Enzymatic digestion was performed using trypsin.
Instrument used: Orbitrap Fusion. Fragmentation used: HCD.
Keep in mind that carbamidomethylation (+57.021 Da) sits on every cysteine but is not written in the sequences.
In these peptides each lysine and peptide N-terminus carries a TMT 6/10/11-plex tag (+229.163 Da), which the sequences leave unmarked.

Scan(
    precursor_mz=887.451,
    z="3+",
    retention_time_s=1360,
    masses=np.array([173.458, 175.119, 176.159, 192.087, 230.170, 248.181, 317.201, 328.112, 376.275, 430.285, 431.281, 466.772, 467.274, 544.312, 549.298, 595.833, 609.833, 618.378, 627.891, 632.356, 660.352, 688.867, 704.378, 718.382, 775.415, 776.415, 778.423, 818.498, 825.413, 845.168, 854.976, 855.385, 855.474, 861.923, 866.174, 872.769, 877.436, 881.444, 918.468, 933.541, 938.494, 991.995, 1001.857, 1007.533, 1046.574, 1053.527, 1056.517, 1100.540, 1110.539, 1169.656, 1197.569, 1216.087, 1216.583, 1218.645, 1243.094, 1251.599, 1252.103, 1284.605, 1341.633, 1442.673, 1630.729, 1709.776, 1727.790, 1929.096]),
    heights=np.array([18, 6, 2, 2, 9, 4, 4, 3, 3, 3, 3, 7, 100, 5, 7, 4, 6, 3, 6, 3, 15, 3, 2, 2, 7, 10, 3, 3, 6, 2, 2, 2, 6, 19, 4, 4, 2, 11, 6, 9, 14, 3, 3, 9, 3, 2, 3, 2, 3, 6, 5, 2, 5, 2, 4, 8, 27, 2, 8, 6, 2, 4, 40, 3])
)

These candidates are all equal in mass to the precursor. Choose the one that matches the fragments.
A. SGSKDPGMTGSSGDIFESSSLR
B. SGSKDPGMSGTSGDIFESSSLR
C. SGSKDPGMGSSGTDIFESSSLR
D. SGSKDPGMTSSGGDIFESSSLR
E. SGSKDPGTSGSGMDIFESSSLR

A. b and y ions that find a matching peak: 25 for A, 22 for B, 20 for C, 23 for D and 17 for E.

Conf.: 99%
What each peak is:
175.119,y1
230.170,whole tag
317.201,b1
467.274,b5^2
544.312,b7^2
549.298,y5
609.833,b8^2
660.352,b9^2
688.867,b10^2
825.413,y7
855.385,y17-18^2
861.923,b14^2
881.444,precursor-18^3
918.468,b15^2
933.541,b5
938.494,y8
991.995,b16^2
1053.527,y9
1056.517,b17^2
1100.540,y19^2
1110.539,y10
1197.569,y11
1218.645,b8
1284.605,y12
1341.633,y13
1442.673,y14
1630.729,y16
1709.776,y17-18
1727.790,y17